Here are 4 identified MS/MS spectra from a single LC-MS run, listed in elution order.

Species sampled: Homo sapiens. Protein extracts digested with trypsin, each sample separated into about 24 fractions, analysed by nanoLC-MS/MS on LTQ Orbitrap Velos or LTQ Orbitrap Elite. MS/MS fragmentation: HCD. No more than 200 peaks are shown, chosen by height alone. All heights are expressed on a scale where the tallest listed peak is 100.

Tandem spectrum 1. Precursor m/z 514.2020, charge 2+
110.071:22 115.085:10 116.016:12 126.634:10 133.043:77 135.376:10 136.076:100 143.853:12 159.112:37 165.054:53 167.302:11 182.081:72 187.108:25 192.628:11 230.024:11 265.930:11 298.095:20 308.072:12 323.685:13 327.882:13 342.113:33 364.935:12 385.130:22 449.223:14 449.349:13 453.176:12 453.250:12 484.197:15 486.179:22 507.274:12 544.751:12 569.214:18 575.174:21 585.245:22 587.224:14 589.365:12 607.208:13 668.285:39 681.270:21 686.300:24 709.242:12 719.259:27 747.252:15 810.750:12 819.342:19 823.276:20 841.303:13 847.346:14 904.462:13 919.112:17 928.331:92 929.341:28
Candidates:
- VSC[+57.0215]HTTC[+57.0215]Y: almost certain, 99%
Fragment annotation: immonium H = 110.071, immonium C(cam) = 133.043, immonium Y = 136.076, a2 = 159.112, y1 = 182.081, b2 = 187.108, int(C[+57.0215]H) = 298.095, y2 = 342.113, int(SC[+57.0215]H) = 385.130, b4 = 484.197, int(SC[+57.0215]HT) = 486.179, b5 = 585.245, b6-H2O = 668.285, y5 = 681.270, b6 = 686.300, y6-H2O = 823.276, y6 = 841.303, y7 = 928.331, y7 M+1 = 929.341

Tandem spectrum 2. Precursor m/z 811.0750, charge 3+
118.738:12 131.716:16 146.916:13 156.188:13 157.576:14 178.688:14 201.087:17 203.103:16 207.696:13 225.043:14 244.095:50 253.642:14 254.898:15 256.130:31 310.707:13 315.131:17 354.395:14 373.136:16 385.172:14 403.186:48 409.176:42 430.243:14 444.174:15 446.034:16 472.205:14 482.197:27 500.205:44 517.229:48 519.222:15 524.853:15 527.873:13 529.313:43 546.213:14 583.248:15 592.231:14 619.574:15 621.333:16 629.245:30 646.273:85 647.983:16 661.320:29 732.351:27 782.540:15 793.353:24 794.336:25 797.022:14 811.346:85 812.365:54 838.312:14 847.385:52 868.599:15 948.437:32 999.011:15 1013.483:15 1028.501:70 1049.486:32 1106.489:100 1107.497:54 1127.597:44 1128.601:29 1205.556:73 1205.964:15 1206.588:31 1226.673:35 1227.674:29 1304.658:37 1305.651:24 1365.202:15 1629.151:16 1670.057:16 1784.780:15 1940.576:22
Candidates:
- RVSSVPSNSNVVVGTTN[+0.9840]AC[+57.0215]APSAR: highly likely, 90%
From protein: Keratin, type II cuticular Hb6 (KRT86, O43790)
Fragment annotation: int(APS) = 256.130, b4 = 430.243, b5 = 529.313, y6 = 661.320, y7 = 732.351, y8 = 847.385, y9 = 948.437, b10 = 1028.501, y10 = 1049.486, y11 = 1106.489, y11 M+1 = 1107.497, b11 = 1127.597, b11 M+1 = 1128.601, y12 = 1205.556, b12 = 1226.673, b12 M+1 = 1227.674, y13 = 1304.658, y13 M+1 = 1305.651

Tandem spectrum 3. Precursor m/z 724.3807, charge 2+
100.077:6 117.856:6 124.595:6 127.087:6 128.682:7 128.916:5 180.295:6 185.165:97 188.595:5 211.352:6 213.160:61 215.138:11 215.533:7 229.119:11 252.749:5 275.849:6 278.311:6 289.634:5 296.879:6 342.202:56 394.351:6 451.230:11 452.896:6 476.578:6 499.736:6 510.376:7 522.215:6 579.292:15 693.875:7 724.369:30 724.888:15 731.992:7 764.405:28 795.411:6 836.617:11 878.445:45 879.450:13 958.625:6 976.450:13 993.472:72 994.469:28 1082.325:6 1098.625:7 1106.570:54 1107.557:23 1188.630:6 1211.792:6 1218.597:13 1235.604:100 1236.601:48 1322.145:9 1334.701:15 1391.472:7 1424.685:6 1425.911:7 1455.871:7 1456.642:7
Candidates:
- LVEIDNGKQREF: almost certain, 99%
From protein: Prelamin-A/C (LMNA, P02545)
Fragment annotation: a2 = 185.165, b2 = 213.160, int(VE) = 229.119, b3 = 342.202, y3 = 451.230, y4 = 579.292, y6 = 764.405, y7 = 878.445, y7 M+1 = 879.450, y8-NH3 = 976.450, y8 = 993.472, y8 M+1 = 994.469, y9 = 1106.570, y10 = 1235.604, y10 M+1 = 1236.601

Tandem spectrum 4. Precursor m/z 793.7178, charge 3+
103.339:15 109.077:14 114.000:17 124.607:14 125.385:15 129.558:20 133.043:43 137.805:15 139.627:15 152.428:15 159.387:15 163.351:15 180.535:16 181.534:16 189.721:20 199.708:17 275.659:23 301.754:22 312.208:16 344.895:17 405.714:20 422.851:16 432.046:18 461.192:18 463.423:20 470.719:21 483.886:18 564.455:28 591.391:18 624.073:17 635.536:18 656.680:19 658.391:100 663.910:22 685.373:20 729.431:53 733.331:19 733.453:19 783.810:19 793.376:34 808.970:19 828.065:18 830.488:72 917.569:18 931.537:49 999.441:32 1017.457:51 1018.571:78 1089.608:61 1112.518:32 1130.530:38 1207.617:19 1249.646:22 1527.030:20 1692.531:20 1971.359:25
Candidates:
- [+42.0106]-SSRGGVVC[+57.0215]GDLC[+57.0215]ASTTAPVVSTR: highly likely, 90%
From protein: Keratin, type II cuticular Hb6 (KRT86, O43790)
Fragment annotation: y6 = 658.391, b7 = 685.373, y7 = 729.431, y8 = 830.488, y9 = 931.537, b10-H2O = 999.441, b10 = 1017.457, y10 = 1018.571, y11 = 1089.608, b11-H2O = 1112.518, b11 = 1130.530, y12 = 1249.646